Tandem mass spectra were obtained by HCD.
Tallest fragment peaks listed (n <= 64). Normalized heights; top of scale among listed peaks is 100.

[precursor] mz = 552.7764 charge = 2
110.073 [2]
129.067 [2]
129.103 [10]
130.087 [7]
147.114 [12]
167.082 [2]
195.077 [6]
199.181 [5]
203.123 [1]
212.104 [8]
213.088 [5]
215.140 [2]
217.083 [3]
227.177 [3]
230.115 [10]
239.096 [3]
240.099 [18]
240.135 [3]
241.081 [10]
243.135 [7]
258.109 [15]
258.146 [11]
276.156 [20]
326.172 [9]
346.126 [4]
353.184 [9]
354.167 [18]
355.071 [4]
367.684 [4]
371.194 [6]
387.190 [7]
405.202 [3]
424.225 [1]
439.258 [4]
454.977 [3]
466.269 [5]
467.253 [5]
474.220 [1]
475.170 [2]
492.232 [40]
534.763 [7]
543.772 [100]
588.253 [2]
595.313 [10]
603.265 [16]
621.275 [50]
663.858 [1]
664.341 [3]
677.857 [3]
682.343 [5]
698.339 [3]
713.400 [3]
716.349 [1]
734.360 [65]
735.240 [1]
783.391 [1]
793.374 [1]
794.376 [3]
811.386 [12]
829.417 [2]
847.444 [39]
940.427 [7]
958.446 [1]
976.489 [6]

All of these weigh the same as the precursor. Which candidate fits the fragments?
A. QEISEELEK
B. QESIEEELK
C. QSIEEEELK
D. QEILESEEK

D, namely QEILESEEK.

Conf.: almost certain
Labelled peaks: y1 at 147.11; y2 at 276.16; y3 at 405.20; y4 at 492.23; y5 at 621.28; y6 at 734.36; y6(2+) at 367.68; y7 at 847.44; y7(2+) at 424.23; y8 at 976.49; b2 at 258.11; b3 at 371.19; b8 at 958.45; y1-H2O at 129.10; y1-NH3 at 130.09; y2-H2O at 258.15; y3-H2O at 387.19; y4-H2O at 474.22; y5-H2O at 603.27; y6-H2O at 716.35; b2-H2O at 240.10; b2-NH3 at 241.08; b3-H2O at 353.18; b3-NH3 at 354.17; b4-H2O at 466.27; b4-NH3 at 467.25; b5-H2O at 595.31; b6-H2O at 682.34; b7-H2O at 811.39; b8-H2O at 940.43; a2 at 230.12; parent-H2O(2+) at 543.77; int. IL-CO at 199.18; int. EI-CO at 215.14; int. ES at 217.08; int. IL at 227.18; int. EI at 243.14; int. ESE at 346.13; int. ESEE at 475.17